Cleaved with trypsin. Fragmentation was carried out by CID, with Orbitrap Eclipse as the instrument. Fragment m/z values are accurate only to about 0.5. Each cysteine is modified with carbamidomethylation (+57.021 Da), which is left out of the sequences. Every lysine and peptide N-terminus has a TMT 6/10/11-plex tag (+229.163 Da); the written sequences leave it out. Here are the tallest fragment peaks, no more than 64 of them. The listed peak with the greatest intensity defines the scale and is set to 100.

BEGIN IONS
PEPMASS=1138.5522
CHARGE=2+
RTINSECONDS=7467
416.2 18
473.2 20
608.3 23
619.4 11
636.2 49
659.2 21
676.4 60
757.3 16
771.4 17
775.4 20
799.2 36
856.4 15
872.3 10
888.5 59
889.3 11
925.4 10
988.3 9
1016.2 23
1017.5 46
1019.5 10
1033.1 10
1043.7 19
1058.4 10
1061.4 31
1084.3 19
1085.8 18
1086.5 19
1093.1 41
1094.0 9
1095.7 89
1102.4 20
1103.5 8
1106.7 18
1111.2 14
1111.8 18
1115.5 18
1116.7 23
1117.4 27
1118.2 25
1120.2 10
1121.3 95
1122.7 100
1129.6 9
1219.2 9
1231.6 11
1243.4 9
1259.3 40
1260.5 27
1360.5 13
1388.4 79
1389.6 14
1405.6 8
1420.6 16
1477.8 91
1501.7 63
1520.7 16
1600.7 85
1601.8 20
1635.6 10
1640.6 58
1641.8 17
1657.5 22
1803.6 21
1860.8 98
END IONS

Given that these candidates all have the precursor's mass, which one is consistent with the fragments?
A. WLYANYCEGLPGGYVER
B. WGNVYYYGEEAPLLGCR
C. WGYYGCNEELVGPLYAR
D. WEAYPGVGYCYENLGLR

Result: C, WGYYGCNEELVGPLYAR.

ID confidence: very strong, 99%
Matched peaks: 619.4 y5 | 676.4 y6 | 775.4 y7 | 888.5 y8 | 1017.5 y9 | 1420.6 y12 | 1477.8 y13 | 1640.6 y14 | 1803.6 y15 | 1860.8 y16 | 416.2 b1 | 473.2 b2 | 636.2 b3 | 799.2 b4 | 856.4 b5 | 1016.2 b6 | 1259.3 b8 | 1388.4 b9 | 1501.7 b10 | 1600.7 b11 | 1657.5 b12 | 659.2 y6-NH3 | 757.3 y7-H2O | 608.3 a3 | 771.4 a4 | 988.3 a6 | 1102.4 a7 | 1360.5 a9 | 1129.6 precursor-H2O++ | 889.3 y8 iso1 | 1389.6 b9 iso1 | 1601.8 b11 iso1 | 1641.8 y14 iso1